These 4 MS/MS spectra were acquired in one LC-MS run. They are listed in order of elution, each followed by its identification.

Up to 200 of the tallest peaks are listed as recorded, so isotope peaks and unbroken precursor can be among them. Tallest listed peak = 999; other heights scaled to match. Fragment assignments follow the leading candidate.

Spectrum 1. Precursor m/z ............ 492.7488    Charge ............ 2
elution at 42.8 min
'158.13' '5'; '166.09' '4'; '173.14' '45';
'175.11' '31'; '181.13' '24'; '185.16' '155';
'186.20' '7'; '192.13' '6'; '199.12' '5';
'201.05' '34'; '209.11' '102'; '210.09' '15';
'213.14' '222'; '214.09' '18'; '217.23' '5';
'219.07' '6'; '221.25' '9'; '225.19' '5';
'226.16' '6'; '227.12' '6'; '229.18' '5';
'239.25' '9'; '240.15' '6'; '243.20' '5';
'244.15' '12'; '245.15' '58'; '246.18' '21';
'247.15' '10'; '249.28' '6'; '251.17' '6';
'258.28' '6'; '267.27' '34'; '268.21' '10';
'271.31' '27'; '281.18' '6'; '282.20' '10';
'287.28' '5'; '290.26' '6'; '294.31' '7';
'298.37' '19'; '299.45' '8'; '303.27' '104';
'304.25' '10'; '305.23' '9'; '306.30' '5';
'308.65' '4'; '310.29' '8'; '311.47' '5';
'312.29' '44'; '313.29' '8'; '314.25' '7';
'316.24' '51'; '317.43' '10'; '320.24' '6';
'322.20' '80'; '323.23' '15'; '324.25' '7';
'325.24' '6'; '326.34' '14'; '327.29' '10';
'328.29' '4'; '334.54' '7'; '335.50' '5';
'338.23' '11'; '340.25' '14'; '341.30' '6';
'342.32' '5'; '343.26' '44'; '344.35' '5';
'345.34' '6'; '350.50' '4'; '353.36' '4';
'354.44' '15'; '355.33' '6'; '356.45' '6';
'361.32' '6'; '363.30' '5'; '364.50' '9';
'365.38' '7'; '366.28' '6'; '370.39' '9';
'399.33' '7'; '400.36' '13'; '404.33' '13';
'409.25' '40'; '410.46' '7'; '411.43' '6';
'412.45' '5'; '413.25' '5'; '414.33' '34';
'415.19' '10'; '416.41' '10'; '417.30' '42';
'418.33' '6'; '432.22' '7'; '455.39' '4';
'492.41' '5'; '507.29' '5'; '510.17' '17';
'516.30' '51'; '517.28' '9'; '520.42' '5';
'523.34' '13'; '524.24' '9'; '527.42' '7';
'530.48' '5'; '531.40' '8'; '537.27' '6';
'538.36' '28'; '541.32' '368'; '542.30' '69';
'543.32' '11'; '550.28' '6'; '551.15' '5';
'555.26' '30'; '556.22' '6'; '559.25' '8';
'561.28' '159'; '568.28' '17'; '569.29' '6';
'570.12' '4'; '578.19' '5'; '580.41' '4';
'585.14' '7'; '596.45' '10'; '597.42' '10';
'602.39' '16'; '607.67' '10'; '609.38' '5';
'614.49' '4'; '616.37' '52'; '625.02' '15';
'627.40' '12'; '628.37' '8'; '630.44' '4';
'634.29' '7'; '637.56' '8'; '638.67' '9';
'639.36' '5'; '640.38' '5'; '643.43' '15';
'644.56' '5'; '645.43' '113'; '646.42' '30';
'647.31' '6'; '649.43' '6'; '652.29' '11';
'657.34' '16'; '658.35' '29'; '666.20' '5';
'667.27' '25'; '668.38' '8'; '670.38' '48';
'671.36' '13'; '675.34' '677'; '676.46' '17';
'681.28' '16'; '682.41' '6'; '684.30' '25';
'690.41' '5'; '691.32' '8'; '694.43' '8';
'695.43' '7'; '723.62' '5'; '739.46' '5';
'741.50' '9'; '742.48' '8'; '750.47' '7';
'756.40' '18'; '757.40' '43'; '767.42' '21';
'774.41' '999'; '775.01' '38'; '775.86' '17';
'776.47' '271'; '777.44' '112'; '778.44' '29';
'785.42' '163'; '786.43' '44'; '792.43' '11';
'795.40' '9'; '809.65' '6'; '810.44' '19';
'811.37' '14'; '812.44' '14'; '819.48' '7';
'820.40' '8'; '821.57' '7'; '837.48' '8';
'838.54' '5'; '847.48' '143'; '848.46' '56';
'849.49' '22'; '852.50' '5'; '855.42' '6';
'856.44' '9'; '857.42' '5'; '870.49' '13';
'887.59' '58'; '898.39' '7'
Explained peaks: 175.11 is y(1); 417.30 is y(3); 516.30 is y(4); 645.43 is y(5); 776.47 is y(6); 847.48 is y(7); 209.11 is b(2); 322.20 is b(3)-H2O; 181.13 is a(2); 312.29 is a(3); 418.33 is y(3) isotope; 517.28 is y(4) isotope; 646.42 is y(5) isotope; 777.44 is y(6) isotope; 848.46 is y(7) isotope
Shortlist:
  HAMEVLER: fairly high, 90%
Theoretical neutral mass: 983.4859 Da
Mass error: -2.8 ppm
Organism: Bdellovibrio bacteriovorus
Residues whose order the peaks leave open: L6-E7

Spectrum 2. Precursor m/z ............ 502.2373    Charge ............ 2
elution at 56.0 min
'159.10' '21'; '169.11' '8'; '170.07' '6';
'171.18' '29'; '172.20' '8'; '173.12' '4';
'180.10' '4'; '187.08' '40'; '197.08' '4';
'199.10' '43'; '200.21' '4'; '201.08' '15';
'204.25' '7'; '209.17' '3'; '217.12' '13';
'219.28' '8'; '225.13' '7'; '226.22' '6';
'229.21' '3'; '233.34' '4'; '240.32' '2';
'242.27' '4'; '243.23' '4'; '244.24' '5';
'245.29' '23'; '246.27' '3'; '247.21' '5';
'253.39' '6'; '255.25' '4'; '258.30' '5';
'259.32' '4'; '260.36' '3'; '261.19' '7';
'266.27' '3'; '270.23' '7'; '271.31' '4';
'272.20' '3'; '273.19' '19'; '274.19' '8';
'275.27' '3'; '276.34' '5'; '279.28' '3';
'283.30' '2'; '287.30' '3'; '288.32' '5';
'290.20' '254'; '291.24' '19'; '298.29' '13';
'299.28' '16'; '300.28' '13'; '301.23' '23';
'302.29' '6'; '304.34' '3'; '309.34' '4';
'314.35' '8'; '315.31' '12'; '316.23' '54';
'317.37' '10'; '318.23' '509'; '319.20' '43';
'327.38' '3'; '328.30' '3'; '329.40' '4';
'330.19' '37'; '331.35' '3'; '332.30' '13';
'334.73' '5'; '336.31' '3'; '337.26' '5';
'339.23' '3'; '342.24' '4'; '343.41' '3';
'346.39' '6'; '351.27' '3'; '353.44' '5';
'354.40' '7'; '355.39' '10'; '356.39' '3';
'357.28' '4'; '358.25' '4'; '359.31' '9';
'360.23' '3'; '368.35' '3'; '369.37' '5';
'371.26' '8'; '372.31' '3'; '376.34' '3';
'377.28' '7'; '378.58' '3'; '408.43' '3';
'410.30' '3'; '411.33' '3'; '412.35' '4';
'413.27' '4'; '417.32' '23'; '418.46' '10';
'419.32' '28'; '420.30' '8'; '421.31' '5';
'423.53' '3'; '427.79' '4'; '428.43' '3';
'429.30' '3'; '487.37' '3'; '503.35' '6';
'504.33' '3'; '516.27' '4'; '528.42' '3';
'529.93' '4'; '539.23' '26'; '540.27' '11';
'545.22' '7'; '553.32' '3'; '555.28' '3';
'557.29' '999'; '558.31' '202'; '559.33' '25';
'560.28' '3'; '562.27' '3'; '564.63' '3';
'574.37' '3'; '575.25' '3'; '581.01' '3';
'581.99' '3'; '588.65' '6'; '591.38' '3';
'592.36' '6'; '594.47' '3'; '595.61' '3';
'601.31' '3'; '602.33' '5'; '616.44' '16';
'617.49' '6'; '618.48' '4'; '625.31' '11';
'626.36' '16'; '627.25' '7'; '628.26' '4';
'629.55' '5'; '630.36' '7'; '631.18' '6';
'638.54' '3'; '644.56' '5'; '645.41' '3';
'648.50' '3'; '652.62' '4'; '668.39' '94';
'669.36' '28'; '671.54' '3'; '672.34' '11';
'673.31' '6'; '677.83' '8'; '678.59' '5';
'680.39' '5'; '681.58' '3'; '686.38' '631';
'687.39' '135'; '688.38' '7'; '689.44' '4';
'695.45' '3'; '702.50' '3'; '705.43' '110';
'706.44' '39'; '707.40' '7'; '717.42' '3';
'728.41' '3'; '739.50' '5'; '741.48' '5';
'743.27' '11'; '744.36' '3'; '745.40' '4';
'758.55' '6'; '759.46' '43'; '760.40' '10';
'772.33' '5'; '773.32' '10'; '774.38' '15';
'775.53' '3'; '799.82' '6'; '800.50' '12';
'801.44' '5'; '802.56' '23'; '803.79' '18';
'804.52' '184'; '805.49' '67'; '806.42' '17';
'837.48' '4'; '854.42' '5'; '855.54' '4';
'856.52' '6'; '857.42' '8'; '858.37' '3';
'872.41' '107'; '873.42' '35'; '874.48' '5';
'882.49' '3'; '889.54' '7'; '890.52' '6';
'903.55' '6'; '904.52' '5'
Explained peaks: 557.29 is y(6); 686.38 is y(7); 872.41 is y(8); 318.23 is b(2); 187.08 is y(2)-NH3; 539.23 is y(6)-H2O; 668.39 is y(7)-H2O; 290.20 is a(2); 419.32 is a(3); 159.10 is immonium W; 540.27 is y(6)-H2O isotope; 558.31 is y(6) isotope; 687.39 is y(7) isotope; 873.42 is y(8) isotope
Shortlist:
  MWEPGAQGK: high, 99%
Theoretical neutral mass: 1002.4593 Da
Mass error: +0.7 ppm
Organism: Bdellovibrio bacteriovorus
Residues whose order the peaks leave open: P4-K9

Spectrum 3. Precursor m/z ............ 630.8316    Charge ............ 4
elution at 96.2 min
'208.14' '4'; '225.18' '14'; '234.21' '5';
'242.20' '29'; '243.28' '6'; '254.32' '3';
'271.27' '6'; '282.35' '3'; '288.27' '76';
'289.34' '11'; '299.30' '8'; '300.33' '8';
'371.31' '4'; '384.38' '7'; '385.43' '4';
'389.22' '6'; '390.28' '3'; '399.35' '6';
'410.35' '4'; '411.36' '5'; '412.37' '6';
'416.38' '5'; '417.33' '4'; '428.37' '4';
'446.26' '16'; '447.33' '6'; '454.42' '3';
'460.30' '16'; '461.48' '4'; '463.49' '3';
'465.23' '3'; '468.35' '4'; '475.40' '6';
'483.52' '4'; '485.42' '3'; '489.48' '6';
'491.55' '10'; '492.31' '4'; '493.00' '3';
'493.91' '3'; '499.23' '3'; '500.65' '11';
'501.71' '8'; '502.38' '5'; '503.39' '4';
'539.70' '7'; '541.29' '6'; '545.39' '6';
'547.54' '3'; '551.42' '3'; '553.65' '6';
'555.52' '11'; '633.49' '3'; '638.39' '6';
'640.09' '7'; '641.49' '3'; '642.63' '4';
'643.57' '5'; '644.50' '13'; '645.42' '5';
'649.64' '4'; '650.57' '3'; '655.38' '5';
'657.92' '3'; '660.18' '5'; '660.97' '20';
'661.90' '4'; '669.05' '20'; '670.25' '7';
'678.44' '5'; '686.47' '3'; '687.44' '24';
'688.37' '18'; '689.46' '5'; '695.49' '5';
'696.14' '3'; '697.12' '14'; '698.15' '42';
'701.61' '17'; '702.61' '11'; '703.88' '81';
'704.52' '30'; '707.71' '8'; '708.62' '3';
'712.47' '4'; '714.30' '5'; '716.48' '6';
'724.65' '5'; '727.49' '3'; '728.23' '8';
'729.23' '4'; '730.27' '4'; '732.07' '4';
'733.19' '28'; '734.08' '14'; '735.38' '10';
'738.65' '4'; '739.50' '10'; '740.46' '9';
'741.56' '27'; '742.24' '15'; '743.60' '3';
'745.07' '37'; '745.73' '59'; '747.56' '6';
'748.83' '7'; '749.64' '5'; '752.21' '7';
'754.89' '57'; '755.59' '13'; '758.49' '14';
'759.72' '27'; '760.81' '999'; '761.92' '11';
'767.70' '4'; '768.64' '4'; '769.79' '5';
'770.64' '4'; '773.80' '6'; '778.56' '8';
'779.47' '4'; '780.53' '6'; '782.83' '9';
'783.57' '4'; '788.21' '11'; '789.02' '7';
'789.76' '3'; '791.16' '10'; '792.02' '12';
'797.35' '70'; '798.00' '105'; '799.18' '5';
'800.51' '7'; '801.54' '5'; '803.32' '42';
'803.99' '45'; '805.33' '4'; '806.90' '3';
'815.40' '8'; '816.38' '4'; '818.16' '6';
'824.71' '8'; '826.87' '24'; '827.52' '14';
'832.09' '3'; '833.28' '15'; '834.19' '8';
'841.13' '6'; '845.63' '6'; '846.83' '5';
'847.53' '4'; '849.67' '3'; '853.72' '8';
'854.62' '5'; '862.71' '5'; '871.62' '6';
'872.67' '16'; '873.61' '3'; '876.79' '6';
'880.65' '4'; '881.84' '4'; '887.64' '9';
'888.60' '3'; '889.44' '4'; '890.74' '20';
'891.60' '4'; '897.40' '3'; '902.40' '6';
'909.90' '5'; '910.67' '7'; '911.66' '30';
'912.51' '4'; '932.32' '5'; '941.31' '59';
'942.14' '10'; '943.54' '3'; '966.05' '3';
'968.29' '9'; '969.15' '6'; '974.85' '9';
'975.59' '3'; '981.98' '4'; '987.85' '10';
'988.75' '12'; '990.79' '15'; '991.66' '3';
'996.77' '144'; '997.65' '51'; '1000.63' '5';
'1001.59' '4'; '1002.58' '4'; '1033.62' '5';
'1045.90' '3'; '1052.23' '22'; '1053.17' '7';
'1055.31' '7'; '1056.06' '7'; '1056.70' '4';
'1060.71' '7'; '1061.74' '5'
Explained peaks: 288.27 is y(2); 687.44 is y(6); 733.19 is y(13)++; 890.74 is y(16)++; 941.31 is y(17)++; 703.88 is y(19)+++; 803.32 is y(22)+++; 242.20 is b(2); 741.56 is b(7); 760.81 is b(14)++ or y(21)+++
Shortlist:
  IQGIEVTDAEKPTHNSLNIGDIR: high, 99%
Theoretical neutral mass: 2519.2980 Da
Mass error: -0.3 ppm
Organism: Bdellovibrio bacteriovorus
Residues whose order the peaks leave open: G3-I4, E5-V6, D8-E10, K11-L17, N18-D21, I22-R23

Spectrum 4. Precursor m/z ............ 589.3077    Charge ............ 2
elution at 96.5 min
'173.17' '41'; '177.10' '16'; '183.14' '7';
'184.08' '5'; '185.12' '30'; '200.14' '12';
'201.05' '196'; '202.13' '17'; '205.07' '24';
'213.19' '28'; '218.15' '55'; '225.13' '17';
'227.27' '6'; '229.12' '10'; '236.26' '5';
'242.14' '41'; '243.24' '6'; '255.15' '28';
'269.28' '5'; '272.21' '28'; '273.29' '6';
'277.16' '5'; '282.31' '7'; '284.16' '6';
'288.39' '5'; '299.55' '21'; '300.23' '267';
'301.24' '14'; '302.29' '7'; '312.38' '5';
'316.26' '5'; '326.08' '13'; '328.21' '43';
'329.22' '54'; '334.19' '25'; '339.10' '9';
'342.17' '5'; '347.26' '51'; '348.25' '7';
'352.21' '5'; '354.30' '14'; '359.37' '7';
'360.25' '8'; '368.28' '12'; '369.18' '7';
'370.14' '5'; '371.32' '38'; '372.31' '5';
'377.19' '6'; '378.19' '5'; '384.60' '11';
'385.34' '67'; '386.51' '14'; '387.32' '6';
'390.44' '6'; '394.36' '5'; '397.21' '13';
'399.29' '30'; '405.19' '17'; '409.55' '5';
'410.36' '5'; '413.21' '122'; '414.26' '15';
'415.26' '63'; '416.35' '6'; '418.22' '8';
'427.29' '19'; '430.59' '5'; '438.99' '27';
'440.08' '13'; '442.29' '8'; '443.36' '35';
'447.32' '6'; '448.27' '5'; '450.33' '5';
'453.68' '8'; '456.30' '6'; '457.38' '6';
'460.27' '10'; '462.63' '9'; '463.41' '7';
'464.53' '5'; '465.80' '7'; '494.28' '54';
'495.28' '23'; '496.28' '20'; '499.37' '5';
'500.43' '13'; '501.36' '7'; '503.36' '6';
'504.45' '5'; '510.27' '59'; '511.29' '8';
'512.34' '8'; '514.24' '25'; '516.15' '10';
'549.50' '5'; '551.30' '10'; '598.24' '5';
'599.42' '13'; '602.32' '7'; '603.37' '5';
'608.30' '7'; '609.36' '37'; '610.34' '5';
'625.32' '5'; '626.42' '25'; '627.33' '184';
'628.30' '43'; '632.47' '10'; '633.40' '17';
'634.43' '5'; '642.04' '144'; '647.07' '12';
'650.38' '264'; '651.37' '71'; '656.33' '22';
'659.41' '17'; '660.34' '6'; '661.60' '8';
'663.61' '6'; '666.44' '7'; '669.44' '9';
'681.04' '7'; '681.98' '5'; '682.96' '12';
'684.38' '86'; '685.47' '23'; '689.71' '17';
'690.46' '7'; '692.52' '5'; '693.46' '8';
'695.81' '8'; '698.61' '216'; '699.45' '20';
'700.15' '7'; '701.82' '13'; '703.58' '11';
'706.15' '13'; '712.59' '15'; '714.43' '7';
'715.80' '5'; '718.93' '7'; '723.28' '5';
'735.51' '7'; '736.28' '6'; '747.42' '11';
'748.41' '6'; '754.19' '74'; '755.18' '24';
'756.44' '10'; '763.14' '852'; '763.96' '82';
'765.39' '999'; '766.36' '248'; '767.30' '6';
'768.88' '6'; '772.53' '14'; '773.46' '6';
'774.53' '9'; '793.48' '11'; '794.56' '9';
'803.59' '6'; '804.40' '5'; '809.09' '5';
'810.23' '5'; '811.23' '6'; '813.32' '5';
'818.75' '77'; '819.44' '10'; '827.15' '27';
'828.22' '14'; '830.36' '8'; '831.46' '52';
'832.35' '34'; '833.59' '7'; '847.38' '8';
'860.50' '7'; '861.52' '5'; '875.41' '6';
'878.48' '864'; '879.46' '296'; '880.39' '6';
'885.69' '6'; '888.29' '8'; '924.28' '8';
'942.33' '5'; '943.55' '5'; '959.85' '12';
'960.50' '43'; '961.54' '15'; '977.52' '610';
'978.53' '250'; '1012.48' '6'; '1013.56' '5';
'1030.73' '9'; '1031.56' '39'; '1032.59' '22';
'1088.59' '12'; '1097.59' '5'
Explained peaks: 218.15 is y(2); 347.26 is y(3); 494.28 is y(4); 650.38 is y(6); 765.39 is y(7); 878.48 is y(8); 977.52 is y(9); 201.05 is b(2); 300.23 is b(3); 413.21 is b(4); 627.33 is b(6); 684.38 is b(7); 831.46 is b(8); 1031.56 is b(10); 329.22 is y(3)-H2O; 510.27 is b(5)-H2O; 609.36 is b(6)-H2O; 173.17 is a(2); 272.21 is a(3); 385.34 is a(4); 656.33 is a(7); 414.26 is b(4) isotope; 495.28 is y(4) isotope; 511.29 is b(5)-H2O isotope; 610.34 is b(6)-H2O isotope; 628.30 is b(6) isotope; 651.37 is y(6) isotope; 685.47 is b(7) isotope; 766.36 is y(7) isotope; 832.35 is b(8) isotope; 879.46 is y(8) isotope; 978.53 is y(9) isotope; 1032.59 is b(10) isotope
Shortlist:
  AEVIDVGFEAK: high, 99%
Theoretical neutral mass: 1176.6027 Da
Mass error: -1.5 ppm
Organism: Bdellovibrio bacteriovorus
Residues whose order the peaks leave open: A1-E2

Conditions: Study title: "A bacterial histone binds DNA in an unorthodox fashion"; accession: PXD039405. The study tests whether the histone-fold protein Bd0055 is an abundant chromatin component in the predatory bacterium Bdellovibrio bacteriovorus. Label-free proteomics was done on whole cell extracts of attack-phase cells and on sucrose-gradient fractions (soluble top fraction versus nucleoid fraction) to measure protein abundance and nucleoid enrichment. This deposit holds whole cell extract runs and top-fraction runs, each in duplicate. Sample conditions: organism: Bdellovibrio bacteriovorus; material: cells; extract: sucrose gradient top fraction (soluble cytosolic proteins); method: LTQ Orbitrap Velos, CID, 120 min stepped gradient. For digestion, trypsin was used. Peptides were fragmented with CID. Fragment masses are of low resolution, good to about 0.5 m/z.